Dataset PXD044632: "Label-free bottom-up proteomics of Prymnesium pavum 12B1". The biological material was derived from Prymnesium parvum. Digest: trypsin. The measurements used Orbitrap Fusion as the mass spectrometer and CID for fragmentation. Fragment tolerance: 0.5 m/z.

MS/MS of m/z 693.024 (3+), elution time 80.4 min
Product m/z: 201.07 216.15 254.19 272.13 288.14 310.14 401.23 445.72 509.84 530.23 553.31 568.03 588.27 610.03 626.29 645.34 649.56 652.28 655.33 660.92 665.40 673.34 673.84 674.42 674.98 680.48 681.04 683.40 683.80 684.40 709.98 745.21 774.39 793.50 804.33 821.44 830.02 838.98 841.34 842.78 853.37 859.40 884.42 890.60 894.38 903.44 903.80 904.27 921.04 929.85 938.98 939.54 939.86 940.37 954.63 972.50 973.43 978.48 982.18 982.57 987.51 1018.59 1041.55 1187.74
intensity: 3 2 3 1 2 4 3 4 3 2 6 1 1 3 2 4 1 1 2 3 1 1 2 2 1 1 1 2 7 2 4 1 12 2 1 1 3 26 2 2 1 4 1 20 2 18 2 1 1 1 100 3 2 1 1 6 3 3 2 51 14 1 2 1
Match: LSAEEEEAISKPIQIEYK
Confidence in the match: 99%
Mods: none
Elemental formula: C92H149N21O33
Neutral mass: 2076.050 Da
Residues the ladder does not order: P12-E16, Y17-K18
Marked peaks:
y16²⁺: 938.98
y17²⁺: 982.57
y14²⁺: 838.98
y7: 890.60
y15²⁺: 903.44
y13²⁺: 774.39
y9²⁺: 553.31
b9: 972.50
y7²⁺: 445.72
y12²⁺: 709.98
y11²⁺: 645.34
b8: 859.40
y2: 310.14
b2: 201.07
b4: 401.23
y8²⁺: 509.84
y10²⁺: 610.03
y14-H2O²⁺: 830.02
b3-H2O: 254.19
b9 13C: 973.43
b5: 530.23